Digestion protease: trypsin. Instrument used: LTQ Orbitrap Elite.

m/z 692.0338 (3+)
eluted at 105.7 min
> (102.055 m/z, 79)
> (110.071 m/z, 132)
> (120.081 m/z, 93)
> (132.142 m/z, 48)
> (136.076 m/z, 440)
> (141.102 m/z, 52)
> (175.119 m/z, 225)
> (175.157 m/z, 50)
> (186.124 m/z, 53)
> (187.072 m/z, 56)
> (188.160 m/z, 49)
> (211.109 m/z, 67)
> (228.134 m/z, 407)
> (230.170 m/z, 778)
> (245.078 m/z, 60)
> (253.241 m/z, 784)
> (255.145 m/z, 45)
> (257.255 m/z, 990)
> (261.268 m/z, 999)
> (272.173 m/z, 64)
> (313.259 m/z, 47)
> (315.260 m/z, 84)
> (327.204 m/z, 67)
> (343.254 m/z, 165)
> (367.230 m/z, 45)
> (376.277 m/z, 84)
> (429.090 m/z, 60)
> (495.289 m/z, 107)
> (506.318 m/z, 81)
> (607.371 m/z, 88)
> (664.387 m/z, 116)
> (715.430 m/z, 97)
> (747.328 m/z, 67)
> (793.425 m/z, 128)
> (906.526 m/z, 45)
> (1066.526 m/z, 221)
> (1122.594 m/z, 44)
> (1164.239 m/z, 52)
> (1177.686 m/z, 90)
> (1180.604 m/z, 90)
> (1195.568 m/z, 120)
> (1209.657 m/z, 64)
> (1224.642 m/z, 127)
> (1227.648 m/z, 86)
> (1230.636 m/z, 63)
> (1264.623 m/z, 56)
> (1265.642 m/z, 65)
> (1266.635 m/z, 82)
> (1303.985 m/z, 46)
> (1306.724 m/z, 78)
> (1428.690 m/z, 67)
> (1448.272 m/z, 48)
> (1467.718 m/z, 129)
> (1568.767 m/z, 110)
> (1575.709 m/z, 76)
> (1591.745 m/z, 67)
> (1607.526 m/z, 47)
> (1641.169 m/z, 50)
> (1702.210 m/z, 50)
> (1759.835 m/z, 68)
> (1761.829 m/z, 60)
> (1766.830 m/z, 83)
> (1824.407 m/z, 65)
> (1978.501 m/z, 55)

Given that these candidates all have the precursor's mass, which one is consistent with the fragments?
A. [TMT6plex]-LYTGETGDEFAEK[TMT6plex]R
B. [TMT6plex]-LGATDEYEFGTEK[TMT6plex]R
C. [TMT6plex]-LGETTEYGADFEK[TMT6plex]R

[TMT6plex]-LYTGETGDEFAEK[TMT6plex]R, choice A.

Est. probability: 0.99
Peak annotations: {"tag ion": 230.170, "imm(Y)": 136.076, "y1": 175.119, "b8": 1066.526, "b1": 343.254, "y11": 1467.718, "b5": 793.425, "b9": 1195.568, "b4": 664.387, "y12": 1568.767, "y4-NH3": 715.430, "imm(F)": 120.081, "b3": 607.371, "a1": 315.260, "b2": 506.318, "imm(E)": 102.055}